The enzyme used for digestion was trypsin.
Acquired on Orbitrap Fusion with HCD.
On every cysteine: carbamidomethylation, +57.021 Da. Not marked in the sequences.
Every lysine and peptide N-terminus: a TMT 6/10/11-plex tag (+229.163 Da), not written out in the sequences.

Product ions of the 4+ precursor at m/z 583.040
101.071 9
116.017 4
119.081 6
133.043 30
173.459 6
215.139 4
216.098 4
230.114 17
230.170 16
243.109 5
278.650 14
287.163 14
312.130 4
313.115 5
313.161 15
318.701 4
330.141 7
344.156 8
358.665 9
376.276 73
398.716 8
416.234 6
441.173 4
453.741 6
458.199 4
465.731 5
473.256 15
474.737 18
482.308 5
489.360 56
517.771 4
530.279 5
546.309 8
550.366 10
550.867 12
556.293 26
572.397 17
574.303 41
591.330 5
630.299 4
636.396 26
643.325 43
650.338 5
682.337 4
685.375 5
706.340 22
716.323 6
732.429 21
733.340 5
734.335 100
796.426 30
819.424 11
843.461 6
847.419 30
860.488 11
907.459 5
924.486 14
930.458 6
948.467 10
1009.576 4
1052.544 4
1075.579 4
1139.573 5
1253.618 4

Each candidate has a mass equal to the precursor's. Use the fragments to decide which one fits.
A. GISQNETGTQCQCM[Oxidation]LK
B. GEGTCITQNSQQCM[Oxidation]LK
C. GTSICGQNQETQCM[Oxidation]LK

B, sequence GEGTCITQNSQQCM[Oxidation]LK. The number of matched b and y ions is 7 for A, 16 for B and 7 for C.

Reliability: 0.99
Ion assignments:
* 101.071 = Imm-Q
* 133.043 = Imm-C(cam)
* 215.139 = internal-IT
* 216.098 = internal-SQ
* 230.114 = internal-TQ
* 230.170 = tag ion
* 243.109 = internal-QN
* 312.130 = internal-QNS-H2O
* 318.701 = y3 2+
* 330.141 = internal-QNS
* 344.156 = internal-TQN
* 376.276 = y1
* 398.716 = y4 2+
* 416.234 = b2
* 458.199 = internal-QNSQ
* 473.256 = b3
* 489.360 = y2
* 546.309 = a4
* 556.293 = b4-H2O
* 572.397 = y3-CH4SO
* 574.303 = b4
* 636.396 = y3
* 682.337 = y9-H2O 2+
* 706.340 = a5
* 716.323 = b5-H2O
* 732.429 = y4-CH4SO
* 734.335 = b5
* 796.426 = y4
* 819.424 = a6
* 847.419 = b6
* 860.488 = y5-CH4SO
* 907.459 = y5-NH3
* 924.486 = y5
* 930.458 = b7-H2O
* 948.467 = b7
* 1052.544 = y6
* 1075.579 = y7-CH4SO
* 1139.573 = y7
* 1253.618 = y8